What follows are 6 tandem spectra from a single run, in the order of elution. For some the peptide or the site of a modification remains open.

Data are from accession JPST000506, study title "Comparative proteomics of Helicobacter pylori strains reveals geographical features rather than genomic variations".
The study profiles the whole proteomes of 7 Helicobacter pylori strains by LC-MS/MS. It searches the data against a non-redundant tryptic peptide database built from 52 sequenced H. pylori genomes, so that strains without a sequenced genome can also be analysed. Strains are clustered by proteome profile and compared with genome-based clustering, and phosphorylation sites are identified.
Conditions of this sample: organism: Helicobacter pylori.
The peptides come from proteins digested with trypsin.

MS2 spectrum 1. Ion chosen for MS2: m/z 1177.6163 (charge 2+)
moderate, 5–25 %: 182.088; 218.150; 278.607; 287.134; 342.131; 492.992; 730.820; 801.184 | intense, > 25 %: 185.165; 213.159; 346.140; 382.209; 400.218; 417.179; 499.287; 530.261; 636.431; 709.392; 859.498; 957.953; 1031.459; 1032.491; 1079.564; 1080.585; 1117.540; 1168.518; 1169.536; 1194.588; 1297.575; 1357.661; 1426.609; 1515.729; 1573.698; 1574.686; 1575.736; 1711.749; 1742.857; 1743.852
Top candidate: IVANTLGGLSAYN[Deamidated]GYITQEGIAK
Chance of being right: 90%
Monoisotopic mass: 2353.2165 Da
Bond coverage: 8 of 22
Peak identities: 218.150 [y2], 1079.564 [y10], 1194.588 [y11], 1357.661 [y12], 1515.729 [y14], 1742.857 [y17], 213.159 [b2], 499.287 [b5], 709.392 [b8-NH3], 185.165 [a2], 287.134 [int(ANT)], 400.218 [int(ANTL)]

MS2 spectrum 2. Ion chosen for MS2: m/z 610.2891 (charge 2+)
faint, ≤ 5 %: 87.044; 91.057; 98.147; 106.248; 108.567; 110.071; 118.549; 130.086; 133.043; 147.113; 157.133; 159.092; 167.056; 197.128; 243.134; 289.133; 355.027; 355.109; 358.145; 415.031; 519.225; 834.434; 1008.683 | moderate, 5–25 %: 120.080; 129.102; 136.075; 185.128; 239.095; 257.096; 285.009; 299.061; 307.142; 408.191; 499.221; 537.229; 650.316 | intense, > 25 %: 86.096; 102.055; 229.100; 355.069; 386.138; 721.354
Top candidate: C[Pyro-carbamidomethyl]IEIAIETC[Carbamidomethyl]K
Chance of being right: 75%
Peak identities: 147.113 [y1], 307.142 [y2], 408.191 [y3], 537.229 [y4], 650.316 [y5], 721.354 [y6], 834.434 [y7], 257.096 [b2], 386.138 [b3], 499.221 [b4], 129.102 [y1-H2O], 130.086 [y1-NH3], 289.133 [y2-H2O], 519.225 [y4-H2O], 229.100 [a2], 358.145 [a3], 157.133 [int(IA-CO)], 185.128 [int(IA)], 243.134 [int(IE)], 86.096 [Imm-L/I], 102.055 [Imm-E], 133.043 [Imm-C(cam)]

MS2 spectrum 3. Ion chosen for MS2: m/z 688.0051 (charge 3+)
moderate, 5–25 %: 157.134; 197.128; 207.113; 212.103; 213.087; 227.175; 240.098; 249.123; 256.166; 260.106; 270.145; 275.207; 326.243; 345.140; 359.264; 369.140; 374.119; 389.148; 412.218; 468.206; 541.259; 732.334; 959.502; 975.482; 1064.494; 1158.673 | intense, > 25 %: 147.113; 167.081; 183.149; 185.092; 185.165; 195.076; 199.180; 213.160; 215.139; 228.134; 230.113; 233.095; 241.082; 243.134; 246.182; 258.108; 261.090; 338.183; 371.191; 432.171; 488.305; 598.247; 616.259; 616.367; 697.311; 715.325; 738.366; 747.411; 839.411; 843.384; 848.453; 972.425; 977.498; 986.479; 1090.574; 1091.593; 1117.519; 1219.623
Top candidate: TQDSPSVQELETMQELVK
Chance of being right: 75%
Peak identities: 147.113 [y1], 246.182 [y2], 359.264 [y3], 488.305 [y4], 616.367 [y5], 747.411 [y6], 848.453 [y7], 977.498 [y8], 1090.574 [y9], 1219.623 [y10], 230.113 [b2], 345.140 [b3], 432.171 [b4], 616.259 [b6], 715.325 [b7], 843.384 [b8], 972.425 [b9], 212.103 [b2-H2O], 213.087 [b2-NH3], 598.247 [b6-H2O], 697.311 [b7-H2O], 167.081 [int(SP-H2O)], 185.092 [int(SP)], 185.165 [int(LV-CO)], 213.160 [int(LV)], 215.139 [int(EL-CO)], 228.134 [int(VQ)], 233.095 [int(TM)], 240.098 [int(QE-H2O)], 243.134 [int(EL)], 258.108 [int(QE)], 260.106 [int(MQ)], 371.191 [int(QEL)], 389.148 [int(MQE)], 412.218 [int(PSVQ)], 541.259 [int(PSVQE)]

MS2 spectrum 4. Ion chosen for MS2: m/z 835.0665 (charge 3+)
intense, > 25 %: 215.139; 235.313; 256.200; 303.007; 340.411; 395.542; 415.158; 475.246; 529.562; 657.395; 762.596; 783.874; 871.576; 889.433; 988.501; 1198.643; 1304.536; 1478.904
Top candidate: DRALC[Carbamidomethyl]VSEEEDPLVDWIHYR isolated at M+1
Chance of being right: 60%
Peak identities: 475.246 [y3], 889.433 [y6], 988.501 [y7], 1198.643 [y9], 1304.536 [b11]

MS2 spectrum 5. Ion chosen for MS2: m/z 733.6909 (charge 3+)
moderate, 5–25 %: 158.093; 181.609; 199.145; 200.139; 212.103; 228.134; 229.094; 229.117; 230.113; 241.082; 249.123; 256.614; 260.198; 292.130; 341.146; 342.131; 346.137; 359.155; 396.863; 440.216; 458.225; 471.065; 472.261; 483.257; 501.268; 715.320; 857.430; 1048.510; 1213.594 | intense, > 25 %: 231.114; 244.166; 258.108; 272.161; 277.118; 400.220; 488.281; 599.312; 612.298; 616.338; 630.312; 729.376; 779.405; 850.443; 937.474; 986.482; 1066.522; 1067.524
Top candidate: [Carbamidomethyl]-TLQTEVQEFESAYQNNLK
Chance of being right: 75%
Peak identities: 260.198 [y2], 488.281 [y4], 616.338 [y5], 779.405 [y6], 850.443 [y7], 937.474 [y8], 1066.522 [y9], 1213.594 [y10], 272.161 [b2], 400.220 [b3], 501.268 [b4], 630.312 [b5], 729.376 [b6], 857.430 [b7], 986.482 [b8], 599.312 [y5-NH3], 1048.510 [y9-H2O], 483.257 [b4-H2O], 612.298 [b5-H2O], 244.166 [a2], 200.139 [int(VQ-CO)], 212.103 [int(QT-H2O)], 228.134 [int(VQ)], 229.094 [int(NN)], 229.117 [int(EV)], 230.113 [int(QT)], 249.123 [int(EF-CO)], 258.108 [int(QE)], 277.118 [int(EF)], 292.130 [int(YQ)], 341.146 [int(QTE-H2O)], 359.155 [int(QTE)], 458.225 [int(QTEV)], 1067.524 [y9 M+1]

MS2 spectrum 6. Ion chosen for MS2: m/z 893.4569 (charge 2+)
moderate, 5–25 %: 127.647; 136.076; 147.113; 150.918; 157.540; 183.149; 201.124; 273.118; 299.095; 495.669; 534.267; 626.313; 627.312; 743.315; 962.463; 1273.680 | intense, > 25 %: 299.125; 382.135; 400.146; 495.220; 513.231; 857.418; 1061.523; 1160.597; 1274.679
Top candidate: SN[Ammonia-loss]NTLLVVGEEIYSHK
Chance of being right: 35%
Alternatives: SNN[Ammonia-loss]TLLVVGEEIYSHK (prob. 35%)
Localization is not certain.
Peak identities, taking the likeliest candidate: 147.113 [y1], 534.267 [y4], 962.463 [y8], 1061.523 [y9], 1160.597 [y10], 1273.680 [y11], 299.095 [b3], 400.146 [b4], 513.231 [b5], 626.313 [b6], 382.135 [b4-H2O], 495.220 [b5-H2O], 136.076 [Imm-Y]